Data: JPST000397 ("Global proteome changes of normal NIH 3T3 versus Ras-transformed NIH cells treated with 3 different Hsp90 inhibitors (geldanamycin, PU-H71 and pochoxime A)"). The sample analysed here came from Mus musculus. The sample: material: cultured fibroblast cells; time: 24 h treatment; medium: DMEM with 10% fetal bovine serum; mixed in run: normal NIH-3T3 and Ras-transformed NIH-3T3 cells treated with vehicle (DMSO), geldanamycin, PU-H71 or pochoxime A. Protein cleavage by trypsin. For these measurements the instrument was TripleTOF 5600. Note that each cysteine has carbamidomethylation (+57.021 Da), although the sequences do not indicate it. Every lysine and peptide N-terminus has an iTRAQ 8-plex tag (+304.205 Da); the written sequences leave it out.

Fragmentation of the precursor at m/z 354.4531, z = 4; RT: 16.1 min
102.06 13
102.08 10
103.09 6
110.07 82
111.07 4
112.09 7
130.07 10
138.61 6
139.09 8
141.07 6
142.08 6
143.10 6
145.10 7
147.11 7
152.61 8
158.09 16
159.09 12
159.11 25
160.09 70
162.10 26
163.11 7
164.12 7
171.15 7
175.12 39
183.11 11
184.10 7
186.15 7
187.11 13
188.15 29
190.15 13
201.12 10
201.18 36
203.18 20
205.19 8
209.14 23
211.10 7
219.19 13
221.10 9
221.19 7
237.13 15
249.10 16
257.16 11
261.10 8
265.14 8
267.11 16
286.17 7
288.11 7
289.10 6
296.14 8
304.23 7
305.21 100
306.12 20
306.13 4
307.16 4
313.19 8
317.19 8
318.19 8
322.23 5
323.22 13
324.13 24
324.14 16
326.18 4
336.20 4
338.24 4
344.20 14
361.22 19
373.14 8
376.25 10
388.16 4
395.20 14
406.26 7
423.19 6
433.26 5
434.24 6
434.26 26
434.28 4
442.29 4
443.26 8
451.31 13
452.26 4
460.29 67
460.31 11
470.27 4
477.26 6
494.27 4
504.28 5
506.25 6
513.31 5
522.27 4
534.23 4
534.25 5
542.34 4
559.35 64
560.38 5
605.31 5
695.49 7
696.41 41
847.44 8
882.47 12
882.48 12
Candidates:
1) EVGEHVVSVR - 0.99
Chemical formula: C54[13C]7H103N18[15N]O19; Error: -3.5 ppm; Matched intensity: 39%; Cleavages seen: 7 of 9; Protein's organism: Mus musculus; Order not shown by the fragments: G3-E4, S8-V9
Interpreted peaks: 175.12 y1, 361.22 y3, 460.29 y4, 559.35 y5, 696.41 y6, 882.48 y8, 434.26 b1, 158.09 y1-NH3, 257.16 y2-NH3, 344.20 y3-NH3, 443.26 y4-NH3, 406.26 a1, 336.20 HVV internal, 102.06 E immonium, 110.07 H immonium, 305.21 tag ion, 111.07 H immonium isotope